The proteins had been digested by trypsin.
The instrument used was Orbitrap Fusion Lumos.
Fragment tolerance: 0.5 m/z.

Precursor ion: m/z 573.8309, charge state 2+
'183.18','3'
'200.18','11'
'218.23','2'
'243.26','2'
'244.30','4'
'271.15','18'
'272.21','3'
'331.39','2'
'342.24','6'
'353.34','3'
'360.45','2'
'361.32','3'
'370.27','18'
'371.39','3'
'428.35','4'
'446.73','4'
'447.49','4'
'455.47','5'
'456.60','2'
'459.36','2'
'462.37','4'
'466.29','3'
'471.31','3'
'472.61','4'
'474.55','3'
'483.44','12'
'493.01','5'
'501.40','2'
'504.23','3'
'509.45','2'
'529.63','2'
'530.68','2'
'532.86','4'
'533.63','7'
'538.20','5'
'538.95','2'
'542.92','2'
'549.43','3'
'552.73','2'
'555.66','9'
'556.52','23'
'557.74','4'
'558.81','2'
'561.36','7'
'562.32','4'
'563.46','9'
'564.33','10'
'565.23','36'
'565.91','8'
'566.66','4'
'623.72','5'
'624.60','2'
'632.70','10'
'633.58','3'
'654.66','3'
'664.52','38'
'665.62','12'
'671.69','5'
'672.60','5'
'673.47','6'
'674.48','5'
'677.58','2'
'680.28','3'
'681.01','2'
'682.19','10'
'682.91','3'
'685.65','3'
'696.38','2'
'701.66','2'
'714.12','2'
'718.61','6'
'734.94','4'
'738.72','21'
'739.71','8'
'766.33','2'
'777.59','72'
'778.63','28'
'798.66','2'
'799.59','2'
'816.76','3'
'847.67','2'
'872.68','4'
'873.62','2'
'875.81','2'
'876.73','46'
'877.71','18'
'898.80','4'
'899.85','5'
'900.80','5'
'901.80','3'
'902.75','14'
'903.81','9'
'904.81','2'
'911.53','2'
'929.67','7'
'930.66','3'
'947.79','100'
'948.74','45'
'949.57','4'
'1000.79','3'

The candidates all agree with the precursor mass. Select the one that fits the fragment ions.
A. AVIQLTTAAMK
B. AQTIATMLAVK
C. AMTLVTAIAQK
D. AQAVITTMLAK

Result: D, AQAVITTMLAK. Matched b and y ions by option: 4 for A, 8 for B, 6 for C and 18 for D.

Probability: 0.99
Assigned peaks:
m/z 947.79: y9
m/z 777.59: y7
m/z 876.73: y8
m/z 948.74: y9 M+1
m/z 664.52: y6
m/z 565.23: parent-H2O++
m/z 778.63: y7 M+1
m/z 370.27: b4
m/z 877.71: y8 M+1
m/z 271.15: b3
m/z 483.44: b5
m/z 665.62: y6 M+1
m/z 200.18: b2
m/z 563.46: y5
m/z 462.37: y4
m/z 183.18: b2-NH3
m/z 371.39: b4 M+1
m/z 353.34: b4-NH3
m/z 799.59: b8-NH3
m/z 331.39: y3
m/z 218.23: y2
m/z 243.26: a3
m/z 911.53: b9-H2O